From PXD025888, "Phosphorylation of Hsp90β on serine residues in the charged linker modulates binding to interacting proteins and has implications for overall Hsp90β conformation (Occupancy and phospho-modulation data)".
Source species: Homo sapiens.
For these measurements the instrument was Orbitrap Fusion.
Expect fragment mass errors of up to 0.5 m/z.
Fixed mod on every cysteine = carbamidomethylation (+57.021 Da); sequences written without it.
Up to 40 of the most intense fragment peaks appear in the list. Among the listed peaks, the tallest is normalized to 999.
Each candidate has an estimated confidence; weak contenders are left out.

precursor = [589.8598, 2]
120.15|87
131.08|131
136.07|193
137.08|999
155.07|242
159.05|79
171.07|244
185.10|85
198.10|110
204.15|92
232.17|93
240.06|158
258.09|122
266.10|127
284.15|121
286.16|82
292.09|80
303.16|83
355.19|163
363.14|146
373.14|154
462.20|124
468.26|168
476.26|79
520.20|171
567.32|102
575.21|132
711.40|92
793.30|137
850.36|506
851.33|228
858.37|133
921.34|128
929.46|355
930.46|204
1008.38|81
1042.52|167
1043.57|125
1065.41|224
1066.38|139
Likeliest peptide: K(+8)LAYQVLAEK(+8)
Chance of being right: 0.99
Calculated mass: 1177.7042 Da; Error: +0.8 ppm; Matched intensity: 49%; Backbone bonds with an ion: 8 of 9; Neutral mass: 1177.705 Da; Residues whose order the peaks leave open: Y4-Q5
Peak identities: 137.08 -> y1-H2O, 929.46 -> y8, 155.07 -> y1, 930.46 -> y8 isotope, 136.07 -> imm Y, 468.26 -> y4, 1042.52 -> y9, 355.19 -> y3, 858.37 -> y7, 266.10 -> y2-H2O, 1043.57 -> y9 isotope, 284.15 -> y2, 567.32 -> y5, 232.17 -> b2-H2O, 711.40 -> b6, 303.16 -> b3-H2O